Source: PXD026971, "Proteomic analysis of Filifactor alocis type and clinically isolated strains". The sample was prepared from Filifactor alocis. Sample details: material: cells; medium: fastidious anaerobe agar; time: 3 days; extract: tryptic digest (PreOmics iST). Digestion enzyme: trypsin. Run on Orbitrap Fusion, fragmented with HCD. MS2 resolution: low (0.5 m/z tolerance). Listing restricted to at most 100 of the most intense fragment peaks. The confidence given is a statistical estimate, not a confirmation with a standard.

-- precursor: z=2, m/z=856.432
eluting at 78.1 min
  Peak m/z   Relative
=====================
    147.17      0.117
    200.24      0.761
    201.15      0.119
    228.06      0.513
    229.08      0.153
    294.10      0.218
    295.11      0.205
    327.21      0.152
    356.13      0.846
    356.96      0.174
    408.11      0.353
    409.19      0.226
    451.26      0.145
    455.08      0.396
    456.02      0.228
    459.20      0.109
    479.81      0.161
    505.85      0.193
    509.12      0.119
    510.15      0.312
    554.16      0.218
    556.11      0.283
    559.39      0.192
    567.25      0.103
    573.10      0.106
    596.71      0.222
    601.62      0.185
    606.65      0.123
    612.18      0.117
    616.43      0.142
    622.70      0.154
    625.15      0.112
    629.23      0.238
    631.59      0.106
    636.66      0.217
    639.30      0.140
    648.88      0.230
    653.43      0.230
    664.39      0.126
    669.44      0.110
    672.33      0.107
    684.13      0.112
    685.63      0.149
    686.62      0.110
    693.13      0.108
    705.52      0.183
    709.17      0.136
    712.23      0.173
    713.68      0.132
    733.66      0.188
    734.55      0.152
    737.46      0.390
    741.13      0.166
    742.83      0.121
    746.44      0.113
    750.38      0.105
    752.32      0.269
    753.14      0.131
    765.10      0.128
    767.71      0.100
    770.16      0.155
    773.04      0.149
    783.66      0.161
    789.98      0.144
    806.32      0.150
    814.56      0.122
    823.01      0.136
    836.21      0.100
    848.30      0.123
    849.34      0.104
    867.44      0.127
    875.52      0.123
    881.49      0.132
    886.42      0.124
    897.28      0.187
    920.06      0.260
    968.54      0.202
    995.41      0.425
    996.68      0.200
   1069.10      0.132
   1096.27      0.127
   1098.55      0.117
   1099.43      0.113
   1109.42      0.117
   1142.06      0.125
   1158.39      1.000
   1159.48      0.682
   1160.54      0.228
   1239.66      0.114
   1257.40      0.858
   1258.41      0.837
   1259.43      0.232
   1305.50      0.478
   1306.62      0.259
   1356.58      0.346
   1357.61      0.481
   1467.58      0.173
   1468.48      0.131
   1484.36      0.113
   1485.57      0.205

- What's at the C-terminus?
  Lysine, symbol K.

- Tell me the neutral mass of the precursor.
  1710.849 Da, where the mass equals 2 times (m/z − 1.00728).

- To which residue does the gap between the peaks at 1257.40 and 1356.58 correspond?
  The step is 99.18; valine (V) has residue mass 99.07 and matches it.

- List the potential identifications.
  1. NLQVVYEENLTDFK	secure, 99%

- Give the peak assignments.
  1158.39 y9
1257.40 y10
356.13 b3
1258.41 y10+i
200.24 a2
1159.48 y9+i
228.06 b2
995.41 y8
455.08 b4
737.46 y6
1356.58 y11
510.15 y4
629.23 y10²⁺
294.10 y2
554.16 b5
356.96 b3+i
1467.58 y12-NH3
1468.48 y12-NH3+i
742.83 y12²⁺
147.17 y1

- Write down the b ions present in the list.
  b2, b3, b4 and b5.

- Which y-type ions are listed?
  y1, y2, y4, y6, y8, y9, y10, y11 and y12.

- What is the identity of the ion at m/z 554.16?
  The signal at m/z 554.16 corresponds to b5, namely the first 5 residues (NLQVV), charge 1+.

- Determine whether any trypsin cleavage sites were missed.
  Missed cleavages: none.